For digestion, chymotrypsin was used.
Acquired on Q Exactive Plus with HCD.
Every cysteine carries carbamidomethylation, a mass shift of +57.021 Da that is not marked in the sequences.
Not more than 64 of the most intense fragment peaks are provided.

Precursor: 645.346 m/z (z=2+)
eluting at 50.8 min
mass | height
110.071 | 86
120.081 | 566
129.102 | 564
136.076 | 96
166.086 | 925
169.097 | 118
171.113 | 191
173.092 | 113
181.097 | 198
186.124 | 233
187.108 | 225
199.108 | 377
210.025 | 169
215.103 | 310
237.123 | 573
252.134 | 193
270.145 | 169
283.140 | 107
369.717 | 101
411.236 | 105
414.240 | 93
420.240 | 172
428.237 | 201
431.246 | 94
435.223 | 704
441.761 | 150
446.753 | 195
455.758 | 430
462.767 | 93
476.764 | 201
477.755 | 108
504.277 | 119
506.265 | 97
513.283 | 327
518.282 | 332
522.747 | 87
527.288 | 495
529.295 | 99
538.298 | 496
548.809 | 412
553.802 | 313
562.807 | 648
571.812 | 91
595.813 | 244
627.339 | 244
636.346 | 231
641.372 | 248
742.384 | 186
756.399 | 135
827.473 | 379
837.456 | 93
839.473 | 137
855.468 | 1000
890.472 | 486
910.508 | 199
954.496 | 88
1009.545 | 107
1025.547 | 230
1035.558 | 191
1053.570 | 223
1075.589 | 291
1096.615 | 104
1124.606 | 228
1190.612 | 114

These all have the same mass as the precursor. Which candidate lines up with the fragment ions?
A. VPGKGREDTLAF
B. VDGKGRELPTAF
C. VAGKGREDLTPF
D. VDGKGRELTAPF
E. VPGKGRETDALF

VDGKGRELPTAF, option B. Matched ions (b and y): 8 for A, 17 for B, 6 for C, 13 for D and 6 for E.

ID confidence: 99%
Interpreted peaks: y1 (166.086), y2 (237.123), y4 (435.223), y8 (890.472), y10 (1075.589), y10++ (538.298), y11 (1190.612), y11++ (595.813), b2 (215.103), b7 (742.384), b8 (855.468), b8++ (428.237), b9++ (476.764), b10 (1053.570), b10++ (527.288), b11 (1124.606), b11++ (562.807), y10-H2O++ (529.295), b8-H2O (837.456), b10-H2O (1035.558), b10-H2O++ (518.282), b11-H2O++ (553.802), a2 (187.108), a8 (827.473), a11 (1096.615), prec-H2O++ (636.346), int. PT-CO (171.113), int. TA (173.092), int. PT-H2O (181.097), int. GK (186.124), int. PT (199.108), int. PTA-H2O (252.134), int. PTA (270.145), immonium F (120.081)